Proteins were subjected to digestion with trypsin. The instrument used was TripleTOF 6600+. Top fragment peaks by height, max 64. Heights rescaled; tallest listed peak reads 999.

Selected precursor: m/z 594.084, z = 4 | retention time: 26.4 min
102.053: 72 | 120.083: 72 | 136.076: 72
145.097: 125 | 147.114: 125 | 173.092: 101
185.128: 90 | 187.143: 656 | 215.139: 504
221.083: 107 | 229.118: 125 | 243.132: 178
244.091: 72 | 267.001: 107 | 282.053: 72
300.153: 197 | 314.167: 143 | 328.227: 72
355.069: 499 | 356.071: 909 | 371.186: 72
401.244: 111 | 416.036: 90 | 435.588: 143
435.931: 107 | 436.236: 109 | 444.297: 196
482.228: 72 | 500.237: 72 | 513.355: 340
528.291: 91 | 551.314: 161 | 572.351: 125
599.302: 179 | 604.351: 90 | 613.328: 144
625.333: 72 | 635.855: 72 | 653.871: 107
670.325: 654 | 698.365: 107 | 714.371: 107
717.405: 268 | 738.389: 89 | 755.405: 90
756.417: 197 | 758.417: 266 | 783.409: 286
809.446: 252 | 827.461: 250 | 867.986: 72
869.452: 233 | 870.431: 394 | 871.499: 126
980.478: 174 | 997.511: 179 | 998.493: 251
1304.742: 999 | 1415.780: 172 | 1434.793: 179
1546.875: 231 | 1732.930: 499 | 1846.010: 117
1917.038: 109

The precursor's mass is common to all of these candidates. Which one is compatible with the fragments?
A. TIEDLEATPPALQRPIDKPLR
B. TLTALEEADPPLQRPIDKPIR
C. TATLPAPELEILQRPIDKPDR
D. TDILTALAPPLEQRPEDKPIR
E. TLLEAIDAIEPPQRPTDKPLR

Answer: E

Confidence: confident
Ions assigned: 513.355 [y4]; 604.351 [y10^2]; 1304.742 [y11]; 435.588 [y11^3]; 717.405 [y12^2]; 1546.875 [y13]; 809.446 [y14^2]; 1732.930 [y15]; 1846.010 [y16]; 1917.038 [y17]; 215.139 [b2]; 328.227 [b3]; 756.417 [b7]; 827.461 [b8]; 1415.780 [y12-18]; 738.389 [b7-18]; 187.143 [a2]